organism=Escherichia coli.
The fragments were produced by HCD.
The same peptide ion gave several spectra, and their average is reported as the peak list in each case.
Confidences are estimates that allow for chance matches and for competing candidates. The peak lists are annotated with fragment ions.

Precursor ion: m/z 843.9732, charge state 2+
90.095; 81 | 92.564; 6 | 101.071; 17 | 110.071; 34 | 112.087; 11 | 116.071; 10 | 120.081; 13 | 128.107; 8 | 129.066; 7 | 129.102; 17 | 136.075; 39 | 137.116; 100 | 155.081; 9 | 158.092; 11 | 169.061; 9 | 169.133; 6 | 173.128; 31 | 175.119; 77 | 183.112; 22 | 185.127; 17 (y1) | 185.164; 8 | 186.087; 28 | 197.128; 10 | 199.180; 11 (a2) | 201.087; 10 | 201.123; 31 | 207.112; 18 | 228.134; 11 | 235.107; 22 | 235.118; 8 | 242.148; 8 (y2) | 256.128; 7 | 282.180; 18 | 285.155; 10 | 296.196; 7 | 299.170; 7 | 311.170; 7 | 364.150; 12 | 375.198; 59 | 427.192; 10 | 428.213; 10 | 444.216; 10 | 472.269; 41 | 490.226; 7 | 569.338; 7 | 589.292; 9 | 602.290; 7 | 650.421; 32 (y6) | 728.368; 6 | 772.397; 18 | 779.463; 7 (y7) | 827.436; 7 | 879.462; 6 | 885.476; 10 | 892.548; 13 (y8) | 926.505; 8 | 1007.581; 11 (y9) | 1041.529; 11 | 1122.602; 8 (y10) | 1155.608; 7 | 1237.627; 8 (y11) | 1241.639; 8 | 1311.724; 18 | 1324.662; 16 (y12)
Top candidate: ILK(+8)SDDDLEPVVIGR(+10) (confidence 90%)
Modifications: a heavy SILAC label on K3 and a heavy SILAC label on R15; Molecular formula: C61[13C]12H125N13[15N]6O25; Theoretical neutral mass: 1685.9319 Da; Backbone bonds with an ion: 9 of 14; Protein match: Protein ElaA (elaA, P0AEH3); Protein positions: 65-79